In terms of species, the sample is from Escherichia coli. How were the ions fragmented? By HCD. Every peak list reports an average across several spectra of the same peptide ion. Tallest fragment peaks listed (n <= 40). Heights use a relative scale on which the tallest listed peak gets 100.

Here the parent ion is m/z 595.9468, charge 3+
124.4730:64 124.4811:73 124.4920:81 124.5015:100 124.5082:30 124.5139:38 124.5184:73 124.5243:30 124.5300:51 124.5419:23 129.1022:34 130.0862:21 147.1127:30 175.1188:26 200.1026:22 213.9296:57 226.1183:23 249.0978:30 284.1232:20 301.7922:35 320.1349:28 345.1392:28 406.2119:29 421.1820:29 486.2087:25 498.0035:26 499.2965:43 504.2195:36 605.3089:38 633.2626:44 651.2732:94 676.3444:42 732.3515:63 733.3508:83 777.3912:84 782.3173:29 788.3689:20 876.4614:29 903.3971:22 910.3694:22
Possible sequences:
- Q[Gln->pyro-Glu]HATTEMQVTAAQMQK 0.99
Elemental formula: C73H120N22O26S2 | Theoretical neutral mass: 1784.8186 Da | Cleavages seen: 11 of 15
Interpreted peaks: 147.1127 y1, 406.2119 y3, 605.3089 y5, 676.3444 y6, 777.3912 y7, 876.4614 y8, 249.0978 b2, 320.1349 b3, 421.1820 b4, 651.2732 b6, 782.3173 b7, 910.3694 b8, 129.1022 y1-H2O, 130.0862 y1-NH3, 504.2195 b5-H2O, 633.2626 b6-H2O